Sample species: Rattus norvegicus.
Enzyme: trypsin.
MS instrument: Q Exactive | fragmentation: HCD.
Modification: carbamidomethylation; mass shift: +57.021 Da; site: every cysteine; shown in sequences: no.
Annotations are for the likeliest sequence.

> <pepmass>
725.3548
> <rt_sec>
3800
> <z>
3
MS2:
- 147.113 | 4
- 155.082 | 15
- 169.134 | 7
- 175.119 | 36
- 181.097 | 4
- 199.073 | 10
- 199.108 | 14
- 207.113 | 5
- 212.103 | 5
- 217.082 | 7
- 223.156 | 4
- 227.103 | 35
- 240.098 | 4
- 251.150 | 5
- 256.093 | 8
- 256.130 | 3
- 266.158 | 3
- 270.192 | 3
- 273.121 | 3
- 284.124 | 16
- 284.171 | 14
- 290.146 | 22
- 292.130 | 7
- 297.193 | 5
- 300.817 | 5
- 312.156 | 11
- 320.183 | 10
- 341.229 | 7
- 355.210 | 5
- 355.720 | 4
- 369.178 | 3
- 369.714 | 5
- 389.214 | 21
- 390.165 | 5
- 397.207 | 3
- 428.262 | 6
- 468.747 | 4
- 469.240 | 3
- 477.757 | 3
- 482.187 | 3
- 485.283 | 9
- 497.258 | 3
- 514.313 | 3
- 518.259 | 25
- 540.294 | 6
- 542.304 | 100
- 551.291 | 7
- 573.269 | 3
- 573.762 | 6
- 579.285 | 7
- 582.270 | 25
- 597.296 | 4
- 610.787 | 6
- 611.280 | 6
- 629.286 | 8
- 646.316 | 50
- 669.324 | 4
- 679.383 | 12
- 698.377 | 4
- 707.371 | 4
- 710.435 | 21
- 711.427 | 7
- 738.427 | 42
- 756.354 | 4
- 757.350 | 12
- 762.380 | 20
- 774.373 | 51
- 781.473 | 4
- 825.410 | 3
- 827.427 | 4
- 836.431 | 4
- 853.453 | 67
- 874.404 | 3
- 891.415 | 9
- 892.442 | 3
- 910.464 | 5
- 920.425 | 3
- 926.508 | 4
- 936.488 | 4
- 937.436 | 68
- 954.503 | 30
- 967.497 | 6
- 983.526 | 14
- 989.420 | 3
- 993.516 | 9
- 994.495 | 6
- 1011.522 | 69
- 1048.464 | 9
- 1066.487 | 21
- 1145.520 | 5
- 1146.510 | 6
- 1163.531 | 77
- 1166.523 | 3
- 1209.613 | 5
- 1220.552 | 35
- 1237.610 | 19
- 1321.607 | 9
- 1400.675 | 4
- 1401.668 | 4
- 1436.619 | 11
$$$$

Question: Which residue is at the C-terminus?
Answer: Arginine, written R.

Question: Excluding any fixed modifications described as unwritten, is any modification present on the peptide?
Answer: No reportable modification.

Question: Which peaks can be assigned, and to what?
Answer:
- 175.12: y1 +R
- 290.15: y2 +D
- 389.21: y3 +V
- 518.26: y4 +E
- 646.32: y5 +Q
- 774.37: y6 +Q
- 937.44: y7 +Y
- 1066.49: y8 +E
- 1163.53: y9 +P
- 582.27: y9++
- 1220.55: y10 +G
- 610.79: y10++
- 1321.61: y11 +T
- 1436.62: y12 +D
- 270.19: b2 +RL
- 341.23: b3 +A
- 428.26: b4 +S
- 485.28: b5 +G
- 542.30: b6 +G
- 320.18: b7++ +P
- 738.43: b8 +V
- 369.71: b8++
- 853.45: b9 +D
- 954.50: b10 +T
- 477.76: b10++
- 1011.52: b11 +G
- 1237.61: b13 +PE
- 1400.68: b14 +Y
- 273.12: y2-NH3
- 629.29: y5-NH3
- 757.35: y6-NH3
- 1048.46: y8-H2O
- 1145.52: y9-H2O
- 1146.51: y9-NH3
- 573.27: y9-H2O++
- 573.76: y9-NH3++
- 836.43: b9-NH3
- 936.49: b10-H2O
- 468.75: b10-H2O++
- 469.24: b10-NH3++
- 993.52: b11-H2O
- 994.50: b11-NH3
- 497.26: b11-H2O++
- 514.31: a6
- 710.44: a8
- 926.51: a10
- 983.53: a11
- 155.08: internal-GP
- 199.07: internal-DT-H2O
- 199.11: internal-PE-CO
- 212.10: internal-GGP
- 217.08: internal-DT
- 227.10: internal-PE
- 256.13: internal-TGP
- 284.12: internal-GPE
- 292.13: internal-YQ
- 312.16: internal-PVD
- 369.18: internal-GPVD
- 390.17: internal-PEY
- 1401.67: b14 isotope

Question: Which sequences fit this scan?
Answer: {"RLASGGPVDTGPEYQQEVDR": 0.99}

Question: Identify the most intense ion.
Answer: The ion b6 gives the peak at m/z 542.304; it corresponds to the first 6 residues (RLASGG), charge 1+.

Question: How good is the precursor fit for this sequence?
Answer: The calculated m/z equals 725.3539; accordingly, the error equals +1.2 ppm.

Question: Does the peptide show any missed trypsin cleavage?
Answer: 1, located after R1.

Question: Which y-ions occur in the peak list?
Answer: y1, y2, y3, y4, y5, y6, y7, y8, y9, y10, y11 and y12.